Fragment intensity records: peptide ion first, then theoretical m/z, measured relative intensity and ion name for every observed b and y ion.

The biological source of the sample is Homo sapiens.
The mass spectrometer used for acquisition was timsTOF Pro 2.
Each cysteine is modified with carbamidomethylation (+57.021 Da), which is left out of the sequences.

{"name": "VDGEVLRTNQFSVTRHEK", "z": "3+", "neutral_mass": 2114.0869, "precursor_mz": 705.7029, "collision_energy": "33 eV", "mz": [215.103,272.124,276.155,401.167,502.270,556.788,670.363,673.839,751.895,769.420,769.432,851.947,856.464,857.971,920.477,922.492,951.003,984.998,1003.532,1008.516,1112.569,1131.591], "intensity": [0.649,0.385,0.644,0.339,0.684,0.121,0.345,0.506,0.782,0.299,0.552,0.569,0.259,0.333,0.328,0.954,0.592,0.759,0.374,1.000,0.575,0.333], "ann": ["b2","b3","y2","b4","y8++","b10++","y5","b12++","y12++","b7","y6","b15++","y7","y14++","b16++","y15++","y16++","b17++","y8","y17++","b10","y9"]}

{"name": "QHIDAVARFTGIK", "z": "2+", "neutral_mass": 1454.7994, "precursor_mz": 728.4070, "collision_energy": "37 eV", "mz": [266.125,317.218,379.209,494.236,664.341,721.436,792.473,891.480,891.541,962.578,1038.548,1077.605,1190.689], "intensity": [0.687,0.482,0.590,0.415,0.277,0.426,0.374,0.390,1.000,0.636,0.195,0.928,0.441], "ann": ["b2","y3","b3","b4","b6","y6","y7","b8","y8","y9","b9","y10","y11"]}

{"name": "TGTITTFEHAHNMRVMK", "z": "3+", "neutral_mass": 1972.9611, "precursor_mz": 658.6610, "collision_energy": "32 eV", "mz": [260.124,373.208,377.222,458.236,474.256,493.755,562.284,626.806,664.363,700.340,750.864,778.406,801.387,857.929,908.453,915.465,936.964,986.502,988.473,1123.561], "intensity": [0.090,0.068,0.049,0.056,0.112,0.098,0.090,0.068,0.029,0.102,0.104,0.026,1.000,0.393,0.111,0.084,0.083,0.044,0.015,0.017], "ann": ["b3","b4","y3","y7++","b5","y8++","y9++","y10++","y5","y11++","y12++","y6","y13++","y14++","y15++","y7","y16++","y8","b9","y9"]}

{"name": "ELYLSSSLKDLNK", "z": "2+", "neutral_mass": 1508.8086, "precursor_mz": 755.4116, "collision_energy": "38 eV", "mz": [243.134,374.240,406.197,489.267,519.281,606.313,617.362,693.345,817.478,904.510,991.542,1104.626,1136.583,1249.667,1267.689,1363.710], "intensity": [1.000,0.488,0.803,0.851,0.842,0.386,0.590,0.685,0.378,0.968,0.536,0.441,0.307,0.291,0.630,0.480], "ann": ["b2","y3","b3","y4","b4","b5","y5","b6","y7","y8","y9","y10","b10","b11","y11","b12"]}

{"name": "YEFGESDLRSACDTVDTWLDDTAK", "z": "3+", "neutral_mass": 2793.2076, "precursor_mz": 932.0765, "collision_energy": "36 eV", "mz": [293.113,440.182,497.203,549.251,582.283,626.246,662.336,690.320,713.278,765.812,770.335,828.305,848.415,865.870,949.463,973.907,1064.490,1084.992,1149.513,1178.024,1251.558,1316.079], "intensity": [0.651,0.469,0.406,0.509,0.354,0.509,0.354,0.726,0.783,0.880,0.628,0.177,0.354,0.337,0.406,0.588,1.000,0.074,0.314,0.543,0.634,0.229], "ann": ["b2","b3","b4","y5","y10++","b5","y6","y12++","b6","b13++","y13++","b7","y7","b15++","y8","b17++","y9","y19++","y20++","y21++","y22++","y23++"]}

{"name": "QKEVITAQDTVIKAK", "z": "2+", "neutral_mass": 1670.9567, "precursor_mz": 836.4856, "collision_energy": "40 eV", "mz": [346.245,386.203,459.329,485.272,659.445,699.404,770.441,774.472,898.499,902.531,973.568,1074.615,1187.699,1326.726], "intensity": [1.000,0.396,0.517,0.879,0.819,0.888,0.578,0.871,0.604,0.767,0.638,0.216,0.431,0.164], "ann": ["y3","b3","y4","b4","y6","b6","b7","y7","b8","y8","y9","y10","y11","b12"]}

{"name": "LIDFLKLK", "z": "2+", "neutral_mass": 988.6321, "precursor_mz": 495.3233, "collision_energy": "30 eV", "mz": [227.175,342.202,388.292,489.271,501.376,602.355,648.444,730.450,763.471,843.534,876.555], "intensity": [0.855,0.775,0.848,0.493,0.217,0.703,0.812,0.558,1.000,0.543,1.000], "ann": ["b2","b3","y3","b4","y4","b5","y5","b6","y6","b7","y7"]}

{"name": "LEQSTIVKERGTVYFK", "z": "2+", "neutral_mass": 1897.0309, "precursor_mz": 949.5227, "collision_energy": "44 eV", "mz": [371.193,672.356,999.526,1127.621,1226.689,1441.801,1527.853], "intensity": [1.000,0.894,0.333,0.760,0.867,0.800,0.573], "ann": ["b3","b6","y8","y9","y10","b13","y13"]}

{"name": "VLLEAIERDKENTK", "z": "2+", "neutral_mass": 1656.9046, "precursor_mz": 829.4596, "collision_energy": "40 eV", "mz": [491.246,619.341,639.408,734.368,1132.596,1296.716], "intensity": [0.661,0.651,0.661,0.431,1.000,0.780], "ann": ["y4","y5","b6","y6","y9","b11"]}

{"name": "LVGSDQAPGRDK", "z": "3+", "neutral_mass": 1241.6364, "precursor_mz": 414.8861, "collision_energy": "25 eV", "mz": [238.135,472.240,475.262,487.239,515.749,565.283,572.315,643.352,671.336,771.411,886.438,973.470], "intensity": [0.651,0.486,0.243,0.578,0.895,0.917,1.000,0.537,0.083,0.362,0.353,0.193], "ann": ["y4++","b5","y4","y9++","y10++","y11++","y5","y6","b7","y7","y8","y9"]}

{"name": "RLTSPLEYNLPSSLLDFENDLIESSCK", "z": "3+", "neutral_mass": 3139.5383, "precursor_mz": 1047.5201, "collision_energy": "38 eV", "mz": [371.240,394.175,458.272,480.761,481.208,537.783,594.325,610.250,642.851,668.409,671.303,723.334,729.883,786.425,797.452,842.967,900.481,951.445,960.515,974.015,977.459,1038.536,1065.488,1074.558,1095.557,1153.071,1187.642,1194.531,1209.613,1266.155,1330.676,1341.599,1456.626,1492.726,1497.724,1569.710], "intensity": [0.533,0.703,0.494,0.659,1.000,0.599,0.505,0.439,0.665,0.412,0.522,0.472,0.868,0.912,0.423,0.852,0.341,0.148,0.500,0.742,0.841,0.522,0.632,0.412,0.412,0.549,0.450,0.159,0.555,0.648,0.231,0.049,0.247,0.434,0.352,0.269], "ann": ["b3","y3","b4","b8++","y4","b9++","b10++","y5","b11++","b6","y11++","y6","b13++","b14++","b7","b15++","b16++","y8","b8","b17++","y17++","b18++","y9","b9","b19++","b20++","b10","y10","b21++","b22++","b23++","y11","y12","y26++","b26++","y13"]}

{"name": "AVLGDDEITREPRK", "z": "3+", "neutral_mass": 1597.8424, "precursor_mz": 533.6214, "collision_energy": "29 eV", "mz": [400.267,529.309,572.309,629.823,658.334,714.876,764.410], "intensity": [0.303,0.087,1.000,0.319,0.854,0.786,0.171], "ann": ["y3","y4","y9++","y10++","y11++","y12++","y13++"]}

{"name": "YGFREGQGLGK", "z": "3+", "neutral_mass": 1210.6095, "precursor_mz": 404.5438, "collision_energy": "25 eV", "mz": [317.218,374.240,422.735,496.270,502.298,524.262,524.780,559.320,688.362,844.464,895.406], "intensity": [0.540,0.779,0.644,0.773,0.792,0.068,1.000,0.877,0.570,0.485,0.294], "ann": ["y3","y4","y8++","y9++","y5","b4","y10++","y6","y7","y8","b8"]}